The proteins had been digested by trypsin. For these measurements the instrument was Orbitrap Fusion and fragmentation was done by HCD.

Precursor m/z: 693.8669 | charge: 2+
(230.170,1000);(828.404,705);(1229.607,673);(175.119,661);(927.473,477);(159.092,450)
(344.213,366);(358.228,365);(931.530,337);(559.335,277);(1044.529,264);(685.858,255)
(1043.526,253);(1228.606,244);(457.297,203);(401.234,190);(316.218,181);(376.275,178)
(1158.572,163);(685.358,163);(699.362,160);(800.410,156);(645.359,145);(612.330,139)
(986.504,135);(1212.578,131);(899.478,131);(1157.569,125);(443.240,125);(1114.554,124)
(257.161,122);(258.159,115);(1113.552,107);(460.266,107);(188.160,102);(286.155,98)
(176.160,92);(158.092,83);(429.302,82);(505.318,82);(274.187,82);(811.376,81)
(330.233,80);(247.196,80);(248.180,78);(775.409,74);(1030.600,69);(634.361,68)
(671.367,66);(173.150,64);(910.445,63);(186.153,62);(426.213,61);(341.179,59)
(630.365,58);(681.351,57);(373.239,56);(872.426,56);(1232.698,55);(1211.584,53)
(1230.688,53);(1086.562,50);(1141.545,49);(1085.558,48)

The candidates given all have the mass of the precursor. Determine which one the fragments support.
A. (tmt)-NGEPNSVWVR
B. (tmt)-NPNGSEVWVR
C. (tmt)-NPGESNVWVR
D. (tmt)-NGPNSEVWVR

D
Matched b and y fragment ions: 11 for A, 12 for B, 9 for C and 14 for D.

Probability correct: 0.99
Peaks accounted for: [(175.12, "y1"), (274.19, "y2"), (460.27, "y3"), (559.34, "y4"), (775.41, "y6"), (986.50, "y8"), (1043.53, "y9"), (344.21, "b1"), (401.23, "b2"), (612.33, "b4"), (699.36, "b5"), (828.40, "b6"), (927.47, "b7"), (1113.55, "b8"), (158.09, "y1-NH3"), (257.16, "y2-NH3"), (443.24, "y3-NH3"), (872.43, "y7-NH3"), (681.35, "b5-H2O"), (811.38, "b6-NH3"), (910.45, "b7-NH3"), (316.22, "a1"), (373.24, "a2"), (671.37, "a5"), (800.41, "a6"), (899.48, "a7"), (1085.56, "a8"), (685.36, "precursor-NH3²⁺"), (258.16, "internal-VW-CO"), (286.16, "internal-VW"), (159.09, "imm W"), (230.17, "whole tag"), (685.86, "precursor-NH3²⁺ 13C"), (1044.53, "y9 13C"), (1086.56, "a8 13C"), (1114.55, "b8 13C")]